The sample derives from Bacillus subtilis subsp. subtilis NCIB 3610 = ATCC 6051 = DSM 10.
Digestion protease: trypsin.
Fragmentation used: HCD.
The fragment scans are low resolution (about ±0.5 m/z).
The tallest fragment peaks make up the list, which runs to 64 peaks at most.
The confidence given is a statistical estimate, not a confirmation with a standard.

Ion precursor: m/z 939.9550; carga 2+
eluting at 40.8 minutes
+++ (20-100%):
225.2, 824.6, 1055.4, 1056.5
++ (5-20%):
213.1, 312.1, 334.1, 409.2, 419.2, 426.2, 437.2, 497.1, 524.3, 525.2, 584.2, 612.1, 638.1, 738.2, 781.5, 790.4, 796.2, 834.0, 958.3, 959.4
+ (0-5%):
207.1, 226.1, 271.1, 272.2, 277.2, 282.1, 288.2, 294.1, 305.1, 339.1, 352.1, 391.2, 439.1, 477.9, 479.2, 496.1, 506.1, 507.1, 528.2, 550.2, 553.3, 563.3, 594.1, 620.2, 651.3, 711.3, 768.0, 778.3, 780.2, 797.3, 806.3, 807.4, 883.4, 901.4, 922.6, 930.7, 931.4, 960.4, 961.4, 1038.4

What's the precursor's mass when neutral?
Multiplying (m/z − 1.00728) by 2 gives a neutral mass of 1877.895 Da.

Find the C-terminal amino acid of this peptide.
Arginine (R)

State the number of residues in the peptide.
The peptide has 17 residues.

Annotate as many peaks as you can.
y2 +IR 288.2
y4 +MM 550.2
y5 +T 651.3
y6 +S 738.2
y7 +Y 901.4
y9 +PG 1055.4
y9++ 528.2
y14++ 790.4
y15++ +S 834.0
b2 +IV 213.1
b4 +SH 437.2
b5 +S 524.3
b7 +GG 638.1
y2-NH3 271.1
b3-H2O 282.1
b6-H2O 563.3
b8-H2O 806.3
a3 272.2
a4 409.2
a6 553.3
y3 or b4-H2O 419.2
y9 13C 1056.5

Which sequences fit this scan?
IVSHSGGWPGYSTMMIR
Confidence: 99%
Not ruled out: none close

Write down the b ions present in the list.
b2, b4, b5 and b7.

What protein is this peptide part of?
Penicillin-binding protein 4* (pbpE, P32959), residues 299 to 315.

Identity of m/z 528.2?
The ion y9++ accounts for m/z 528.2: the last 9 residues (PGYSTMMIR), charge 2+.